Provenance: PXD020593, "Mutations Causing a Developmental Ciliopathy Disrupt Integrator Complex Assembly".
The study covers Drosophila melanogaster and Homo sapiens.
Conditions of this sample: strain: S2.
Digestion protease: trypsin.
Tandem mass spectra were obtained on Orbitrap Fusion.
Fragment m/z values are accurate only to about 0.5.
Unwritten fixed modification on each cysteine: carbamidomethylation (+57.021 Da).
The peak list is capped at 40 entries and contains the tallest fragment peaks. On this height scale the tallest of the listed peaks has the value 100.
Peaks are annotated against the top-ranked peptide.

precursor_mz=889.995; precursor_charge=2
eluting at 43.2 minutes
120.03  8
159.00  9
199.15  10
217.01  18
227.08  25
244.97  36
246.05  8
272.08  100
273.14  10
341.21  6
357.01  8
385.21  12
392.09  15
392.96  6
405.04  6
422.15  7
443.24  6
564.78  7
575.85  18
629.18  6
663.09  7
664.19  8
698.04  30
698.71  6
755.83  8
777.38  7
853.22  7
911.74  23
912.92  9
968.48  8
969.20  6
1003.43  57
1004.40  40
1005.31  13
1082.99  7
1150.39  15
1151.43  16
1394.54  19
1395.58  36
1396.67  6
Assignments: 664.19 y6, 777.38 y7 +L, 1003.43 y9 +PE, 1150.39 y10 +F, 575.85 y10 2+, 1394.54 y12 +PF, 698.04 y12 2+, 159.00 b2 +SA, 272.08 b3 +I, 385.21 b4 +I, 629.18 b6 +PF, 244.97 y2-NH3, 357.01 a4 or y3-H2O, 120.03 imm. F, 1004.40 y9 isotope
Candidate: SAIIPFFPELFAALSR - good
PTMs: none; Intensity explained: 58%; Bonds covered: 7 of 15; Observed mass: 1777.975 Da